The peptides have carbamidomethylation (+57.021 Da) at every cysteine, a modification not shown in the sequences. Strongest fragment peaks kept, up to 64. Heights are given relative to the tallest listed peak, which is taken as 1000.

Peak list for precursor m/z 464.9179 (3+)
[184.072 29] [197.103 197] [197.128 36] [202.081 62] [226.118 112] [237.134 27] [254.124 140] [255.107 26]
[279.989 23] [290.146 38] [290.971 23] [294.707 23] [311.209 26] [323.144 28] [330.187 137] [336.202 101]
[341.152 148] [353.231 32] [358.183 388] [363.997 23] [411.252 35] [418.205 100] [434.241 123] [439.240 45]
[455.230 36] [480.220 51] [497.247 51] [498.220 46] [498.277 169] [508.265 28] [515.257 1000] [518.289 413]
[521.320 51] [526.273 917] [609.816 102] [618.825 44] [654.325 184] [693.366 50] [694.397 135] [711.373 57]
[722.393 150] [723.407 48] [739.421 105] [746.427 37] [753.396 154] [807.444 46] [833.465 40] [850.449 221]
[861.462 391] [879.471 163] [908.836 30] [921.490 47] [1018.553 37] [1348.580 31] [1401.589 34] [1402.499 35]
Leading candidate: SGGRPAPVRPQDR
Probability: 0.90
PTMs: none
Elemental formula: C57H97N23O18
Precursor error: -4.5 ppm
Intensity explained: 78%
Bond coverage: 9 of 12
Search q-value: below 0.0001
Source protein: Uncharacterized protein (LMXM_29_0900, E9B0L9)
Protein's organism: Leishmania mexicana
Order taken from the database: S1-G3, P7-V8
Ion assignments:
mz,ion
515.257,y4
526.273,b6
518.289,y9(2+)
861.462,b9-17
358.183,b4
850.449,y7-17
654.325,y5-17
498.277,a6
753.396,y6-17
722.393,b8
341.152,b4-17
330.187,a4
694.397,a8
434.241,y7(2+)
226.118,int PQ
609.816,b12(2+)
418.205,y3
202.081,b3
521.320,int PAPVR
497.247,y4-18
693.366,int PVRPQD
921.490,y8-17
290.146,y2
1018.553,y9-17
197.128,int PV
455.230,b5
353.231,int PVR
184.072,b3-18
508.265,b6-18

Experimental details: The sample was sourced from Leishmania mexicana MHOM/GT/2001/U1103. The sample: strain: MHOM/GT/2001/U1103 Cas9 T7; material: flagellar skeletons (axonemes) of promastigotes; genotype: parental (Cas9 T7); extract: detergent- and salt-insoluble flagellar skeleton fraction. The sample was digested using trypsin. The peptide ions were fragmented by HCD; the mass spectrometer was Q Exactive.